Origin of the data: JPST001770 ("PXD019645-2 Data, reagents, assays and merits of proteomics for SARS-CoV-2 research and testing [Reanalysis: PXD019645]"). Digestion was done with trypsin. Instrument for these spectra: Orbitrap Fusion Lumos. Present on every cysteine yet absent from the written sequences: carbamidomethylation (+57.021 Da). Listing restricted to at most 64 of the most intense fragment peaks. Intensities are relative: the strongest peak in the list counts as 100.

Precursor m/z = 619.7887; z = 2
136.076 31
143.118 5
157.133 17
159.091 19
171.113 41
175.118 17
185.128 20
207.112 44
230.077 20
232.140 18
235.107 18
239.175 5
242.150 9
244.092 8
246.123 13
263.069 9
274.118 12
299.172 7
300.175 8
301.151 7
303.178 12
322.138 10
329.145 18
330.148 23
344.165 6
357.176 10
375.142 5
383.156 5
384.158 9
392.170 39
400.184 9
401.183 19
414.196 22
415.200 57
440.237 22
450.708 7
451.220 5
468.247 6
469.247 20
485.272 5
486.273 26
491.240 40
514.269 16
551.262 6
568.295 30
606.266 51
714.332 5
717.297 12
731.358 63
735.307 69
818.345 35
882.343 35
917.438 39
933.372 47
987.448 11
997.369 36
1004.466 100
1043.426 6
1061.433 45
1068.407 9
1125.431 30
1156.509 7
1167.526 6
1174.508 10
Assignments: y1 = 175.118 | y2 = 303.178 | y3 = 440.237 | y4 = 568.295 | y5 = 731.358 | y6 = 917.438 | y7 = 1004.466 | y8 = 1167.526 | b2 = 235.107 | b3 = 322.138 | y4-NH3 = 551.262 | y5-NH3 = 714.332 | y6-NH3++ = 450.708 | y7-NH3 = 987.448 | a2 = 207.112 | imm. Y = 136.076 | imm. W = 159.091
Proposed peptides:
1. AYSWYQHQR (prob. 0.99)
PTMs: none
Chemical formula: C57H75N17O15
Calculated monoisotopic mass: 1237.5629 Da
Mass error: -0.0 ppm
Explained intensity: 32%
Bond coverage: 8 of 8
Measured neutral mass: 1237.563 Da
Order taken from the database: none